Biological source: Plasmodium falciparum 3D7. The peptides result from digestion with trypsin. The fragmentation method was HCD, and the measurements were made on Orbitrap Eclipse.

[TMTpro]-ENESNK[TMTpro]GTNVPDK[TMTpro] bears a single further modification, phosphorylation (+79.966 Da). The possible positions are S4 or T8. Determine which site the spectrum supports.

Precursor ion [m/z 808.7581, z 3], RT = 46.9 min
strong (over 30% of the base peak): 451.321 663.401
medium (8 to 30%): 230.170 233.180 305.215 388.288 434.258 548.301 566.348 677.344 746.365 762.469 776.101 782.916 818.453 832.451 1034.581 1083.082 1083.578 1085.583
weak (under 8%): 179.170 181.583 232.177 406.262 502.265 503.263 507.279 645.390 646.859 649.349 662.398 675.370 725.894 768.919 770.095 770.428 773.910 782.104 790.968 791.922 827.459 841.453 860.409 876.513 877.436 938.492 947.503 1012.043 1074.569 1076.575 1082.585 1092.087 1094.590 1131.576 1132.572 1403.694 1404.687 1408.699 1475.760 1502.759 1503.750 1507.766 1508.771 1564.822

Site = S4; peptide = [TMTpro]-ENES[Phospho]NK[TMTpro]GTNVPDK[TMTpro]. Putting the modification on S4 matches y9²⁺ at 790.968 and y7 at 1034.581; putting it on T8 does not.

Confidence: confident
Interpreted peaks: 305.215 intact tag, 406.262 a1, 434.258 b1, 451.321 y1, 548.301 b2, 566.348 y2, 645.390 y3-H2O, 646.859 b6-H3PO4²⁺, 649.349 a3, 663.401 y3, 675.370 b7-H3PO4²⁺, 677.344 b3, 725.894 b8-H3PO4²⁺, 746.365 b4-H3PO4, 762.469 y4, 776.101 precursor-H3PO4³⁺, 782.916 b9-H3PO4²⁺, 790.968 y9²⁺, 832.451 b10-H3PO4²⁺, 860.409 b5-H3PO4, 876.513 y5, 938.492 b12-H3PO4²⁺, 1034.581 y7, 1564.822 b9-H3PO4